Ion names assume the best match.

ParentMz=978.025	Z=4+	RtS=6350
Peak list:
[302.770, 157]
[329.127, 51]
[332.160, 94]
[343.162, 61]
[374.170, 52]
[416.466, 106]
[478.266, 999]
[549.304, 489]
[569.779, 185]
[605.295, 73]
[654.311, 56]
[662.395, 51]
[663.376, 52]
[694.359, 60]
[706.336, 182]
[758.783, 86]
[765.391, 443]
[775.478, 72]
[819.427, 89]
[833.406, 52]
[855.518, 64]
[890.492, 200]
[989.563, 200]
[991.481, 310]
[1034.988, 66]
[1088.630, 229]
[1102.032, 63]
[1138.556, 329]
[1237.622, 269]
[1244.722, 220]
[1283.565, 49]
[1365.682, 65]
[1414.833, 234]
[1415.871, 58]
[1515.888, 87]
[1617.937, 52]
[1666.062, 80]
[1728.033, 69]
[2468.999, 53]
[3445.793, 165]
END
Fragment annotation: 478.27 [y4], 549.30 [y5], 662.40 [y6], 775.48 [y7], 890.49 [y8], 989.56 [y9], 1088.63 [y10], 1244.72 [y11], 1414.83 [y13], 1515.89 [y14], 1728.03 [y16], 694.36 [b7], 765.39 [b8], 991.48 [b10], 1138.56 [b11], 569.78 [b11^2], 1237.62 [b12], 1365.68 [b13], 1034.99 [b19^2], 855.52 [y16-18^2], 833.41 [b16-17^2], 332.16 [APY internal], 374.17 [PEF internal]
Plausible peptides:
* TAAIHAEAPEFVQMSVEQEILVTGIK[+27.9949]VVDLLAPYAK (confidence 0.90)
Elemental formula: C178H286N42O54S | Calculated mass: 3908.0645 Da

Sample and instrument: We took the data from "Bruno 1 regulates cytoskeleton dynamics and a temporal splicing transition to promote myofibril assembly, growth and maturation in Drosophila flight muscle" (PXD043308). Species of origin: Drosophila melanogaster. Sample details: material: flight muscle. The proteins were cleaved with trypsin. Which instrument and fragmentation? Q Exactive HF and HCD.